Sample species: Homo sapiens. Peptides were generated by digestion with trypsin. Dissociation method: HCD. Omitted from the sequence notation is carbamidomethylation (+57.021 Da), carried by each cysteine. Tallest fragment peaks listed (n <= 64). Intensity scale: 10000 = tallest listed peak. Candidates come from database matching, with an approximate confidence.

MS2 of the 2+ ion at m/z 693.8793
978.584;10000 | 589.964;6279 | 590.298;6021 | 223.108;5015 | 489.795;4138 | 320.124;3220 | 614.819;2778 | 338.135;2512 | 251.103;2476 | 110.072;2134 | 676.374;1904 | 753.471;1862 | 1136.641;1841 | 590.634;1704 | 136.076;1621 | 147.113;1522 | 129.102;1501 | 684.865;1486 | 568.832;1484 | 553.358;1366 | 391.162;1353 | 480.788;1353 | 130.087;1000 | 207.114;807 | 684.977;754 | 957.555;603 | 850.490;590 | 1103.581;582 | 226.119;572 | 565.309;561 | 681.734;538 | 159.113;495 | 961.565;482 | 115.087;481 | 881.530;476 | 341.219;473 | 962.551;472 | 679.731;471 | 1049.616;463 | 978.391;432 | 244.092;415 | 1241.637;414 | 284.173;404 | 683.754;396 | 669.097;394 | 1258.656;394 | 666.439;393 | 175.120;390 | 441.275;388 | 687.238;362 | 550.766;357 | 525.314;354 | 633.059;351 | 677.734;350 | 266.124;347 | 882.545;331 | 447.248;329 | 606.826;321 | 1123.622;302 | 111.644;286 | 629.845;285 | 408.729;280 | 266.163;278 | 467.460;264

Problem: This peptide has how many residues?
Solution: A total of 12 residues.

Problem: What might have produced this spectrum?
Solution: SYSAPQSLLRHK 99%

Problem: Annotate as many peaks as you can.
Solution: 110.07 -> Imm-H; 129.10 -> y1-H2O; 130.09 -> y1-NH3; 136.08 -> Imm-Y; 147.11 -> y1; 223.11 -> a2; 226.12 -> int PQ; 251.10 -> b2; 266.16 -> y2-H2O; 284.17 -> y2; 320.12 -> b3-H2O; 338.14 -> b3; 391.16 -> b4-H2O; 441.28 -> y7++; 480.79 -> y8-H2O++; 489.80 -> y8++; 525.31 -> y9++; 553.36 -> y4; 568.83 -> y10++; 666.44 -> y5; 684.87 -> precursor-H2O++; 753.47 -> y6; 881.53 -> y7; 961.57 -> y8-NH3; 978.58 -> y8; 1049.62 -> y9; 1103.58 -> b10; 1136.64 -> y10